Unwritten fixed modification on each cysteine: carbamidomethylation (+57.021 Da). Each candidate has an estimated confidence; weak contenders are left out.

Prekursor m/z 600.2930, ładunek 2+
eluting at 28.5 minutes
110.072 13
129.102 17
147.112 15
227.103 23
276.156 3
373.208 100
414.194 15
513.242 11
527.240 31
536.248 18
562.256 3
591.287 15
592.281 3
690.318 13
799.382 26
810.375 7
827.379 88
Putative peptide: RFEEQHPEK - very high, 99%
PTMs: none
Molecular formula: C52H78N16O17
Calculated monoisotopic mass: 1198.5731 Da
Precursor error: -1.4 ppm
Matched intensity: 93%
Bonds covered: 5 of 8
Protein: Beta-ketoacyl-acyl-carrier-protein synthase I (PP_4379, Q88ES4)
Fragment ions: 110.072 (Imm-H), 129.102 (y1-H2O), 147.112 (y1), 227.103 (int. PE), 276.156 (y2), 373.208 (y3), 414.194 (b6++), 513.242 (y8-H2O++), 527.240 (b8++), 562.256 (b4), 591.287 (parent-H2O++), 690.318 (b5), 799.382 (a6), 827.379 (b6)

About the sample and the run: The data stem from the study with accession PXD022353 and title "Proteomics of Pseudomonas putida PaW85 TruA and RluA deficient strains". The sample derives from Pseudomonas putida KT2440. Recorded for this sample: strain: PaW85 (KT2440 isogenic); material: whole cells; genotype: truA deletion; medium: M9 glucose + casamino acids; time: mid-log phase. The digestion used trypsin. What were the spectra measured on? LTQ Orbitrap XL.